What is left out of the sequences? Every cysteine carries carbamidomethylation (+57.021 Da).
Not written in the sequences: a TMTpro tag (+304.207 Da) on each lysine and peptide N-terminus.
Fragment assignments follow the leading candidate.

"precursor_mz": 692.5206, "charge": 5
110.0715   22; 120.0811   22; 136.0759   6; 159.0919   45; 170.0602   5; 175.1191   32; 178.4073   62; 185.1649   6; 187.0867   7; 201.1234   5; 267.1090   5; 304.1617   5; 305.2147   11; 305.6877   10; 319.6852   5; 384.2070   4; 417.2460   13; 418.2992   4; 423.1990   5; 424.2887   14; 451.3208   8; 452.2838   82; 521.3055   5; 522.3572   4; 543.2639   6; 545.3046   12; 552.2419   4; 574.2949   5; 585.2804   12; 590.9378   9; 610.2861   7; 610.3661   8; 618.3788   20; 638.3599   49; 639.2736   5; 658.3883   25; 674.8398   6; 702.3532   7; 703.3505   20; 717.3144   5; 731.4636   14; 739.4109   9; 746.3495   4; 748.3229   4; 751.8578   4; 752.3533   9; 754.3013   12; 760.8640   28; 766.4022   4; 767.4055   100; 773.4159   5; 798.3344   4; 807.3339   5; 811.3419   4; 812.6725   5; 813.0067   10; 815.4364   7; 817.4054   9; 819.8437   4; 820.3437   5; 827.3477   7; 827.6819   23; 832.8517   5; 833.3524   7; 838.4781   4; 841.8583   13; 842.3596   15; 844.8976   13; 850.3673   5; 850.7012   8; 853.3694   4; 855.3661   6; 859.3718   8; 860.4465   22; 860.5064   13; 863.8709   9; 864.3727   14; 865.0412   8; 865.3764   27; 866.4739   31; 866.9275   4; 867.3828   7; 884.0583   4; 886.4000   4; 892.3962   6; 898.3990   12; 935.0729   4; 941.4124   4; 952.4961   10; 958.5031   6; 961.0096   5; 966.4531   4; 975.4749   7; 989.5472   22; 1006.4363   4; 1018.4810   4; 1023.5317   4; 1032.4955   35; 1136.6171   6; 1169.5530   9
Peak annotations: y1 +R at 175.1191; y2 +E at 304.1617; y3 +L at 417.2460; y4 +Q at 545.3046; y5 +L at 658.3883; y6 +D at 773.4159; y7 +S at 860.4465; y8 +D at 975.4749; y9 +G at 1032.4955; y10 +H at 1169.5530; y10 2+ at 585.2804; y15 2+ at 844.8976; y18 2+ +GID[+37.9469] at 1006.4363; y21 3+ +DEH at 798.3344; y22 3+ +S at 827.3477; y23 3+ +I at 865.0412; b1 +F at 452.2838; b2 +W at 638.3599; b3 +E at 767.4055; b4 +V at 866.4739; a1 at 424.2887; a2 at 610.3661; a3 at 739.4109; a4 at 838.4781; internal IS at 201.1234; internal EH at 267.1090; Imm-H at 110.0715; Imm-F at 120.0811; Imm-Y at 136.0759; Imm-W at 159.0919; cleaved tag at 305.2147
First choice: FWEVISDEHGIDPTGTYHGDSDLQLER with a calcium ion in place of two protons (+37.947 Da) (unlocalised) (prob. 90%)

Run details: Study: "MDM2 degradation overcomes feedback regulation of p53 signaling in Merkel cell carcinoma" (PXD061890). The sample under study is from Homo sapiens. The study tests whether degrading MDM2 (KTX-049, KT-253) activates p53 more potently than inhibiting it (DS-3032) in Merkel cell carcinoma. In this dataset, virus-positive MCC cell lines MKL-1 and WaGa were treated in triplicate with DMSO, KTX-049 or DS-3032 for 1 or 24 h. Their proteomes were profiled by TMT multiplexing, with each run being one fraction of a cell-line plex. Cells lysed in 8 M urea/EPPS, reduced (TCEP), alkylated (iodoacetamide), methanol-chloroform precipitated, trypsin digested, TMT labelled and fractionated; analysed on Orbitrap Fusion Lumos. Protease used: trypsin. Fragment spectra were generated by HCD and measured on Orbitrap Fusion Lumos.